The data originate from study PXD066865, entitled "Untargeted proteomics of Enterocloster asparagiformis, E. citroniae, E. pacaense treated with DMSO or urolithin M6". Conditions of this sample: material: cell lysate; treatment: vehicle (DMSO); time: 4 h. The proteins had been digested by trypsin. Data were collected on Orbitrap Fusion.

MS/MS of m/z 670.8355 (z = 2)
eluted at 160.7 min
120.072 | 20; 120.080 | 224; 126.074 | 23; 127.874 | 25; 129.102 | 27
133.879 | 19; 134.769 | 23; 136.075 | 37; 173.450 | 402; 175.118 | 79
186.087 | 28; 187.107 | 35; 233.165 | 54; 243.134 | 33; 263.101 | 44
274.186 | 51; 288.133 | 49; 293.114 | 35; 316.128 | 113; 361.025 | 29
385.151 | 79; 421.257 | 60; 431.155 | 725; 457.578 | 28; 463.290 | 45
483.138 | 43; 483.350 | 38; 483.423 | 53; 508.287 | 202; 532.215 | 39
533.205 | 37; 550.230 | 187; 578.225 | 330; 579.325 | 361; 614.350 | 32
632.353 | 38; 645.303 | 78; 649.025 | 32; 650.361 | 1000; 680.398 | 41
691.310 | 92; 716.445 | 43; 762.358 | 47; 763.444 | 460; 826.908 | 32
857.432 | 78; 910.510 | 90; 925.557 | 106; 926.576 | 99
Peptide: (pyro)-QGFDFIAASFVR [99%]
Modifications: cyclisation to pyroglutamate on the N-terminus
Molecular formula: C64H89N15O17
Precursor mass error: +0.3 ppm
Matched intensity: 70%
Bond coverage: 9 of 11
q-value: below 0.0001
Neutral mass: 1339.656 Da
Residues the ladder does not order: Q1-F3
Fragment ions:
120.072 | 20 <?>; 120.080 | 224 <immonium F>; 126.074 | 23 <?>; 127.874 | 25 <?>; 129.102 | 27 <?>
133.879 | 19 <?>; 134.769 | 23 <?>; 136.075 | 37 <?>; 173.450 | 402 <?>; 175.118 | 79 <y1>
186.087 | 28 <?>; 187.107 | 35 <?>; 233.165 | 54 <?>; 243.134 | 33 <?>; 263.101 | 44 <FD internal>
274.186 | 51 <y2>; 288.133 | 49 <a3>; 293.114 | 35 <?>; 316.128 | 113 <b3>; 361.025 | 29 <?>
385.151 | 79 <?>; 421.257 | 60 <y3>; 431.155 | 725 <b4>; 457.578 | 28 <?>; 463.290 | 45 <?>
483.138 | 43 <?>; 483.350 | 38 <?>; 483.423 | 53 <?>; 508.287 | 202 <y4>; 532.215 | 39 <?>
533.205 | 37 <?>; 550.230 | 187 <a5>; 578.225 | 330 <b5>; 579.325 | 361 <y5>; 614.350 | 32 <?>
632.353 | 38 <y6-H2O>; 645.303 | 78 <?>; 649.025 | 32 <?>; 650.361 | 1000 <y6>; 680.398 | 41 <?>
691.310 | 92 <b6>; 716.445 | 43 <?>; 762.358 | 47 <?>; 763.444 | 460 <y7>; 826.908 | 32 <?>
857.432 | 78 <?>; 910.510 | 90 <y8>; 925.557 | 106 <?>; 926.576 | 99 <?>